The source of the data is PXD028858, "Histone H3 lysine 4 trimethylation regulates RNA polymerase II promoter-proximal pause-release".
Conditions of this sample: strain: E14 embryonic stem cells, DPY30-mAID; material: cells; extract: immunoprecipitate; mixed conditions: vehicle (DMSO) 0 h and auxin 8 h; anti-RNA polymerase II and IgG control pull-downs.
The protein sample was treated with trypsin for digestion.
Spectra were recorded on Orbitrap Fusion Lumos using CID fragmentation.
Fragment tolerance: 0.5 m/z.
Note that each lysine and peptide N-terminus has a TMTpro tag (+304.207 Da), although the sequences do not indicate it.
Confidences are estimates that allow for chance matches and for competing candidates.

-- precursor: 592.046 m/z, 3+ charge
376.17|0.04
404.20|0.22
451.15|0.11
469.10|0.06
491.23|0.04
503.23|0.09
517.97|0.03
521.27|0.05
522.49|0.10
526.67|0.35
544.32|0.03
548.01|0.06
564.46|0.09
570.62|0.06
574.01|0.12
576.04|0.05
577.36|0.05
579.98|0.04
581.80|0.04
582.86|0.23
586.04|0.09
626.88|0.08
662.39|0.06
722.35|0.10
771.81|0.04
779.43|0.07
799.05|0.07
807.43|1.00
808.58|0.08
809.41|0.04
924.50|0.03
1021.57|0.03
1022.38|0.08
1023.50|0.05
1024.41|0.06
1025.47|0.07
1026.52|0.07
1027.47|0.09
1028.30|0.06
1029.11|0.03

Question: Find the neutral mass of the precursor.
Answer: The expression (m/z − 1.00728) × 3 evaluates to 1773.116 Da.

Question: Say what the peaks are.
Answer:
451.15,y1
522.49,y2
722.35,y4
924.50,y6
526.67,b4^2+
577.36,b5^2+
626.88,b6^2+
662.39,b7^2+
586.04,precursor-H2O^3+

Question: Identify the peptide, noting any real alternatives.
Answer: KISDTVAK
Confidence in the match: 99%